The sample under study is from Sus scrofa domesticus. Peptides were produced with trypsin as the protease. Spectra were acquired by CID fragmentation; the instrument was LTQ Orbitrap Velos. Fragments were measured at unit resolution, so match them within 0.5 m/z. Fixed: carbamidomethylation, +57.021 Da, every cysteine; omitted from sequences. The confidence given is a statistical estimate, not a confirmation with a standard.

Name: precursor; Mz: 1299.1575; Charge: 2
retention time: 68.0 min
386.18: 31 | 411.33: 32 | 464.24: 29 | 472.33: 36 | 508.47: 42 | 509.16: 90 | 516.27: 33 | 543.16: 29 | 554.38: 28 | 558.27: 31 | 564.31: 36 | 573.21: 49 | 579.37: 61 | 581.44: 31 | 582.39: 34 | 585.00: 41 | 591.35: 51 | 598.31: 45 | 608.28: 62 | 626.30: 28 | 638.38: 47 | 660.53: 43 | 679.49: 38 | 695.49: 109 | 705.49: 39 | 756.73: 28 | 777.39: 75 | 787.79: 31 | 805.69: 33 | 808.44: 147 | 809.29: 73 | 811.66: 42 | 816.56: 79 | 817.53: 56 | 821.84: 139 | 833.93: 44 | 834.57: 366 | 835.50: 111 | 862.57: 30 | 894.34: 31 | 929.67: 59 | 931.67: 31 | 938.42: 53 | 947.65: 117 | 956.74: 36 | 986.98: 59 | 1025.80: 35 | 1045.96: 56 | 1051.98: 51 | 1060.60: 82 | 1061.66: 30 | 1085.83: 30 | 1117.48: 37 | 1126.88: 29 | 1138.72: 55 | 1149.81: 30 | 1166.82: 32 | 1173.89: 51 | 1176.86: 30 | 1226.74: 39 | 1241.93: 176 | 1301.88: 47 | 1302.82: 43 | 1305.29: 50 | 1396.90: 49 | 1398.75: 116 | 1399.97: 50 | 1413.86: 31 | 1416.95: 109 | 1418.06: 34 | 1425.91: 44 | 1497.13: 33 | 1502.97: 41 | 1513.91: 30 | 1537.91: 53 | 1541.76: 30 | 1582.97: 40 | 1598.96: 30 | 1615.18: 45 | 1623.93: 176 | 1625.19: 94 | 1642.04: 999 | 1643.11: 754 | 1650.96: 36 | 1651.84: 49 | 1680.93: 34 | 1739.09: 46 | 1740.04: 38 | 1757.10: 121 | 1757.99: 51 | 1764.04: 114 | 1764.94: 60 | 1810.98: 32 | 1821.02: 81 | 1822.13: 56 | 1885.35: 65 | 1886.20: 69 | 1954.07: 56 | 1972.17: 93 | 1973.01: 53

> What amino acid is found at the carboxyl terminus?
K (lysine).

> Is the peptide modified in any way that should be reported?
No.

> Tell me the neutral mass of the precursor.
2596.300 Da, the result of (m/z minus 1.00728) times 2.

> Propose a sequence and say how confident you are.
DFTYVSQDPKDQLLLGPTYATPK
Reliability: firm, 99%

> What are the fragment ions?
ion	m/z
y15	1642.04
y15 M+1	1643.11
y8	834.57
y22(2+)	1241.93
y15-H2O	1623.93
y15(2+)	821.84
y16	1757.10
y9	947.65
b15	1764.04
y8 M+1	835.50
y13	1416.95
b6-H2O	695.49
y18	1972.17
y10	1060.60
b16	1821.02
y8-H2O	816.56
y7	777.39
y5	579.37
b15 M+1	1764.94
y9-H2O	929.67
b16 M+1	1822.13
y18-H2O	1954.07
y18 M+1	1973.01
b13	1537.91
b8-H2O	938.42
y16 M+1	1757.99
y11	1173.89
y12	1301.88
y16-H2O	1739.09
a5	598.31
y12 M+1	1302.82
b14	1650.96
y13 M+1	1418.06
y10 M+1	1061.66
b5	626.30

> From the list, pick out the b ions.
b5, b13, b14, b15 and b16.